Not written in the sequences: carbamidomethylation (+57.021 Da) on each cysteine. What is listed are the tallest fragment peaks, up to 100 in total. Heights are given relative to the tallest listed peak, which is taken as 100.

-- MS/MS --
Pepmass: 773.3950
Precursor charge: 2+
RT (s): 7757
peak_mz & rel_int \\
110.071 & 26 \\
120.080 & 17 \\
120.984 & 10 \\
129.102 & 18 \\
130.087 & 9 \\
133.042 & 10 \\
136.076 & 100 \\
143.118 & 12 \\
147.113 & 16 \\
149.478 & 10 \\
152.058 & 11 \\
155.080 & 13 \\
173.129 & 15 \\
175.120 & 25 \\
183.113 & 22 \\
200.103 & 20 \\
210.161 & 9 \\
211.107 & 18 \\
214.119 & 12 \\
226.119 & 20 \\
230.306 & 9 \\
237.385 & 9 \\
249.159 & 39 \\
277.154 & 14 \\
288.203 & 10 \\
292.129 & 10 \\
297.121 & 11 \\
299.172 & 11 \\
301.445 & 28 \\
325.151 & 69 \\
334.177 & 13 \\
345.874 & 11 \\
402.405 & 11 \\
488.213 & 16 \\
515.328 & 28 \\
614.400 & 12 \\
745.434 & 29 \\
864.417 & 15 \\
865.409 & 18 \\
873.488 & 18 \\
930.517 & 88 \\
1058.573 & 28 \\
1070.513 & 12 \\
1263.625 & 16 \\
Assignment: (pyro)-QVNYQGQMVNLIR [99%]
PTMs: cyclisation to pyroglutamate on the N-terminus
Chemical formula: C67H108N20O20S
Precursor error: -1.0 ppm
Share of listed intensity explained: 53%
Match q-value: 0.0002
Neutral mass: 1544.775 Da
Marked peaks:
* 136.08 = imm. Y
* 175.12 = y1
* 183.11 = a2
* 211.11 = b2
* 214.12 = internal-VN
* 288.20 = y2
* 292.13 = internal-YQ
* 325.15 = b3
* 488.21 = b4
* 515.33 = y4
* 614.40 = y5
* 745.43 = y6
* 873.49 = y7
* 930.52 = y8
* 1058.57 = y9

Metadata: Material from Sus scrofa domesticus was analysed. The peptides come from proteins digested with trypsin. Which instrument and fragmentation? Q Exactive HF and HCD.